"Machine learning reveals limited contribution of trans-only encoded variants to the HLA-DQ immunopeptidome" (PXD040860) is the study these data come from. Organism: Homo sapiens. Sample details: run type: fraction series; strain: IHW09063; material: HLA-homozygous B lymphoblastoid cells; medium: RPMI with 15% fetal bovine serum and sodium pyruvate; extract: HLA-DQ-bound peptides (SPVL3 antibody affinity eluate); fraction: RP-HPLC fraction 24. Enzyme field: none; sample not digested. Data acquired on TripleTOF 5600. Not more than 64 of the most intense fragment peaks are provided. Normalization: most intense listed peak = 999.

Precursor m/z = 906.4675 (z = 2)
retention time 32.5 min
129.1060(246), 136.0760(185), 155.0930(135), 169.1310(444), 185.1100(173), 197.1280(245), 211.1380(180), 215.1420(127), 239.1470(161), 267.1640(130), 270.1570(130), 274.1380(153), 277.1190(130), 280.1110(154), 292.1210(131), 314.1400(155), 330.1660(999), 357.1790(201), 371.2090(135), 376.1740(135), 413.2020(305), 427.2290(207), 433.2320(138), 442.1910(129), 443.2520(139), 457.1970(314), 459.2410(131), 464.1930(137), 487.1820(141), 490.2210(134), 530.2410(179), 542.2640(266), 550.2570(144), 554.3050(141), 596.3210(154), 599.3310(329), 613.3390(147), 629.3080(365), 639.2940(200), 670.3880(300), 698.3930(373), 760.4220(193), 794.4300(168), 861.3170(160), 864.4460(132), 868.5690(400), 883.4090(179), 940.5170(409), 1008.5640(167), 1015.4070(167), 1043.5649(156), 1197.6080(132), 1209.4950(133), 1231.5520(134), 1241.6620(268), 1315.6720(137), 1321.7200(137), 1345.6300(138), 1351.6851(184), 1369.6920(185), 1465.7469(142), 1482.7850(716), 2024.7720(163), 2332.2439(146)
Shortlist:
#1 VGKNEAVLEWDQLPVD - 0.90
Mods: none | Explained intensity: 36% | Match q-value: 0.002 | Source protein: Interleukin-6 receptor subunit beta (IL6ST, P40189) | Taxon: Homo sapiens | Neutral mass: 1810.920 Da
Interpreted peaks: 330.1660 [y3], 443.2520 [y4], 599.3310 [b6], 698.3930 [b7], 940.5170 [b9], 1241.6620 [b11], 1369.6920 [b12], 1482.7850 [b13], 554.3050 [y5-NH3], 794.4300 [b8-NH3], 1351.6851 [b12-H2O], 1465.7469 [b13-NH3], 129.1060 [a2], 670.3880 [a7], 357.1790 [int(DQL)]